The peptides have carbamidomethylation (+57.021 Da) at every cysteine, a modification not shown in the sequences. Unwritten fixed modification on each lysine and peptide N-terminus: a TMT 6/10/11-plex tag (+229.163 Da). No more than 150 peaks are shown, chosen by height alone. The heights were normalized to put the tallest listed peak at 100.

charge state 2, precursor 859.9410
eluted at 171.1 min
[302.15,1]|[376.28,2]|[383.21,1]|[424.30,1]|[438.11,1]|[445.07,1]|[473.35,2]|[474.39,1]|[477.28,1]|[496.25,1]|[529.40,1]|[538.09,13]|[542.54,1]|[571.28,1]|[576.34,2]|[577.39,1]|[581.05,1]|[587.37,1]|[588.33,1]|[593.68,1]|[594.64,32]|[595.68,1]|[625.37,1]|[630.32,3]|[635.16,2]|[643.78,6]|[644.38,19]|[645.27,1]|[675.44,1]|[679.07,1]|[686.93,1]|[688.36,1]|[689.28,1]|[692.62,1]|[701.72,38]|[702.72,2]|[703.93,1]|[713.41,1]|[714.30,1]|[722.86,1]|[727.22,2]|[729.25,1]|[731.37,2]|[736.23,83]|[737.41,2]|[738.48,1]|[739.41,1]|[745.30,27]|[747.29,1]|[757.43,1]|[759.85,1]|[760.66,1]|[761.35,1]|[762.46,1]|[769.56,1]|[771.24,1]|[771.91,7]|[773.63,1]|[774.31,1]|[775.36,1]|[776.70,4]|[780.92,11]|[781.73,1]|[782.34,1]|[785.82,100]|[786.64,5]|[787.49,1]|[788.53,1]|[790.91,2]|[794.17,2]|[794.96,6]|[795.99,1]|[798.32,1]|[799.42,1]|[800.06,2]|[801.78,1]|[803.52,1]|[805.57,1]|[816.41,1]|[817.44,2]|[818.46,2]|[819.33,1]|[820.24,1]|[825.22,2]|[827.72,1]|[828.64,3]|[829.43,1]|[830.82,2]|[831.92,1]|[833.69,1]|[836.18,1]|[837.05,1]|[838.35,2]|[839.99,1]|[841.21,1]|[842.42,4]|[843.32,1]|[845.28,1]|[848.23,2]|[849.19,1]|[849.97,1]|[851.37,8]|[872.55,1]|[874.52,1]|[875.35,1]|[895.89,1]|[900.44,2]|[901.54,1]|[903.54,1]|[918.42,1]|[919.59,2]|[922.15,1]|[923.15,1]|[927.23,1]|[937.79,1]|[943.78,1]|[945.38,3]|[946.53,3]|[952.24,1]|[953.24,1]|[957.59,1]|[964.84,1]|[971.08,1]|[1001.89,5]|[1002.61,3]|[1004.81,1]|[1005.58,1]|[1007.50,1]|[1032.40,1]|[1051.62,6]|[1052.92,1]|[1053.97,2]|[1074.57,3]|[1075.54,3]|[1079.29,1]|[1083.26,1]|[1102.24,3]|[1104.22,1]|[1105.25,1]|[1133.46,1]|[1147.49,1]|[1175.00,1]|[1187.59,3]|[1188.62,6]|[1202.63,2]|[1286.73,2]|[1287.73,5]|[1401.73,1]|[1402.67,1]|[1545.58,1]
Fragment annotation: 817.44 -> b5 | 945.38 -> b7 | 473.35 -> b7++ | 1074.57 -> b8 | 538.09 -> b8++ | 1187.59 -> b9 | 594.64 -> b9++ | 701.72 -> b11++ | 745.30 -> b12++
Shortlist: {"GHYTEGAELVDSVL": "confident"}
Modified residues: only the fixed ones | Elemental formula: C73[13C]4H120N17[15N]O26 | Intensity explained: 23% | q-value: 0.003 | Order not shown by the fragments: G1-E5, G6-A7, V10-D11, V13-L14

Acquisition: The sample was prepared from Rattus norvegicus. Experimental condition: strain: Han Wistar (RjHan:WI); time: 12 weeks on diet; diet: CDAA and CSAA animals mixed in one TMT plex. Digestion of the proteins employed trypsin. The fragmentation method was CID, and the measurements were made on Orbitrap Fusion Lumos. Expect fragment mass errors of up to 0.5 m/z.